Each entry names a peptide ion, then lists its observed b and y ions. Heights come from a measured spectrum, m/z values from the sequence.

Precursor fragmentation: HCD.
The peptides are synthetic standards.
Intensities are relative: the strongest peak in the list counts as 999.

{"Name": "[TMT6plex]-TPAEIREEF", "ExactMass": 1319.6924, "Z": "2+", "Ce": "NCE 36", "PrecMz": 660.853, "m_z": [166.086,331.218,449.271,499.308,513.793,578.314,580.273,628.350,693.357,741.434,893.436,990.489], "RelativeIntensity": [80,440,110,130,60,140,50,589,490,120,100,999], "assignment": ["y1","b1","b6++","b3","b7++","b8++","y4","b4","y5","b5","y7","y8"]}

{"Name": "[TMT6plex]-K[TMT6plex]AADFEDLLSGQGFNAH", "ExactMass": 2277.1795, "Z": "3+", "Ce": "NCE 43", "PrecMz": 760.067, "m_z": [156.077,227.114,294.218,329.736,341.157,365.255,422.768,488.225,496.302,545.247,560.824,587.428,618.337,658.465,674.879,729.502,731.421,844.529,991.598,1120.640,1235.667,1348.751], "RelativeIntensity": [859,180,60,50,50,60,609,10,60,20,100,60,999,20,180,20,30,60,10,20,80,10], "assignment": ["y1","y2","b1++","b2++","y3","b3++","b4++","y4","b5++","y5","b6++","b1","b7++","b2","b8++","b3","b9++","b4","b5","b6","b7","b8"]}

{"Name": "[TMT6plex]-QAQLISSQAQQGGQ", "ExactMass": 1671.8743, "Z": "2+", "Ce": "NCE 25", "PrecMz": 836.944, "m_z": [147.076,204.098,261.119,358.229,389.178,429.266,517.237,557.324,588.274,670.409,716.332,783.493,803.364,870.525,890.396,957.557,1003.480,1085.615,1156.652,1284.711,1412.770,1526.812], "RelativeIntensity": [200,100,190,70,500,70,190,220,140,410,30,999,50,330,100,130,20,300,360,370,70,10], "assignment": ["y1","y2","y3","b1","y4","b2","y5","b3","y6","b4","y7","b5","y8","b6","y9","b7","y10","b8","b9","b10","b11","b13"]}

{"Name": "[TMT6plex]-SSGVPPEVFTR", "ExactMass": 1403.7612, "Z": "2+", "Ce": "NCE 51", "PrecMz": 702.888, "m_z": [175.119,276.167,317.202,326.177,404.234,423.229,461.256,522.303,560.324,651.346,657.377,748.399,845.452,883.472], "RelativeIntensity": [519,90,240,420,340,340,999,120,709,20,20,40,70,20], "assignment": ["y1","y2","b1","y5++","b2","y7++","b3","y4","b4","y5","b5","y6","y7","b7"]}

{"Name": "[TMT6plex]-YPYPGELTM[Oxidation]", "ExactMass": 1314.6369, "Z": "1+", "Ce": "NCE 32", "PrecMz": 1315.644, "m_z": [166.053,267.101,380.185,393.234,490.286,566.249,653.350,663.302,750.402,807.424,826.365,923.418,936.466,1049.551,1150.598], "RelativeIntensity": [20,60,20,909,240,10,999,500,20,90,40,140,460,190,120], "assignment": ["y1","y2","y3","b1","b2","y5","b3","y6","b4","b5","y7","y8","b6","b7","b8"]}

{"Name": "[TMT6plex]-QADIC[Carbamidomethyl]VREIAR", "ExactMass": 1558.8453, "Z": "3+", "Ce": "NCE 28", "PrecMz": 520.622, "m_z": [175.119,246.156,358.229,359.240,372.230,429.266,452.245,488.283,508.787,536.792,544.293,601.313,601.819,657.377,657.856,693.374,817.408], "RelativeIntensity": [120,20,30,40,20,20,10,40,999,20,629,40,80,50,40,90,20], "assignment": ["y1","y2","b1","y3","y6++","b2","y7++","y4","y8++","b7++","b3","b8++","y10++","b4","b9++","b10++","b5"]}

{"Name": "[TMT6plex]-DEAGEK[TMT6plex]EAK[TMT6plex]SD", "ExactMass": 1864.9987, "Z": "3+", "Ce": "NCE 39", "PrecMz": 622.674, "m_z": [345.197,474.240,544.803,545.277,568.340,578.335,609.324,649.372,661.372,696.890,731.341,761.412,778.414,1321.736], "RelativeIntensity": [999,714,265,449,469,387,550,652,265,530,408,693,571,184], "assignment": ["b1","b2","b6++","b3","y6++","y3","b7++","y4","y8++","y9++","b5","y10++","y5","y8"]}

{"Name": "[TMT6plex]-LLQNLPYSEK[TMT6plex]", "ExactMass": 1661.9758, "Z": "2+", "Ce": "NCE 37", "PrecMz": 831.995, "m_z": [343.254,376.276,456.338,505.318,584.397,592.350,698.440,755.414,811.524,852.466,965.551,1071.640,1079.593,1158.672,1207.652,1287.715,1320.736], "RelativeIntensity": [769,410,450,140,410,280,799,90,420,999,150,30,120,20,60,30,80], "assignment": ["b1","y1","b2","y2","b3","y3","b4","y4","b5","y5","y6","b7","y7","b8","y8","b9","y9"]}